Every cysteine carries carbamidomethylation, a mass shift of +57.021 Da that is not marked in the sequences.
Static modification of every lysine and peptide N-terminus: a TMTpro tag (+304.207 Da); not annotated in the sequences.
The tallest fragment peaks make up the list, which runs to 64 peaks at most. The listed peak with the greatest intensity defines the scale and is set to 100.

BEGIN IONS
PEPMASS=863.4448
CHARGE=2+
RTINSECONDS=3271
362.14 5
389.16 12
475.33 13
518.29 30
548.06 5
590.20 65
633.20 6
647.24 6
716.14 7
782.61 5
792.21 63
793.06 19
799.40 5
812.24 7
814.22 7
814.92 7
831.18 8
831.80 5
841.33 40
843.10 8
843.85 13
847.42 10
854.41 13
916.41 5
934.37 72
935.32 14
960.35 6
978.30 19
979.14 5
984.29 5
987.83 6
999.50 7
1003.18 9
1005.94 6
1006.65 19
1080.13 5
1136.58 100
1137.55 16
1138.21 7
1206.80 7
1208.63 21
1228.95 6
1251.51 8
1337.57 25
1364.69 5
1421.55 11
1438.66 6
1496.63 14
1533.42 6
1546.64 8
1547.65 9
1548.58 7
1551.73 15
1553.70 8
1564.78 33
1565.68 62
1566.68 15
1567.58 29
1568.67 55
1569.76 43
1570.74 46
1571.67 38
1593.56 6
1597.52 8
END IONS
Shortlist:
1. GLN[+0.9840]SDSVTEETLR 0.99
Mods: deamidation on N3; Elemental formula: C65[13C]7H121N17[15N]2O29; Matched intensity: 49%; Cleavages seen: 11 of 12; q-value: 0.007; Organism: Mus musculus; Measured neutral mass: 1724.875 Da
Assignments:
y10 1136.58
y8 934.37
b3 590.20
b5 792.21
y4 518.29
b10 1337.57
b9 1208.63
b7 978.30
b5 isotope 793.06
y10 isotope 1137.55
b12 1551.73
y8 isotope 935.32
precursor-H2O(2+) 854.41
b2 475.33
y3 389.16
b11-NH3 1421.55
y7 847.42
y11 1251.51
y5 647.24
b11 1438.66
b7-H2O 960.35
y8-H2O 916.41
b7 isotope 979.14
y12 1364.69
b1 362.14

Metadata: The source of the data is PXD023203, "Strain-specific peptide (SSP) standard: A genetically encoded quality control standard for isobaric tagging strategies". Taxon: Mus musculus. Experimental condition: material: liver; mixed channels: liver from 8 mouse strains (129S1/SvImJ, A/J, C57BL/6J, CAST/EiJ, NOD/ShiLtJ, NZO/HlLtJ, PWK/PhJ, WSB/EiJ). Protein cleavage by trypsin. Tandem mass spectra were obtained on Orbitrap Eclipse by means of CID fragmentation. Fragment tolerance: 0.5 m/z.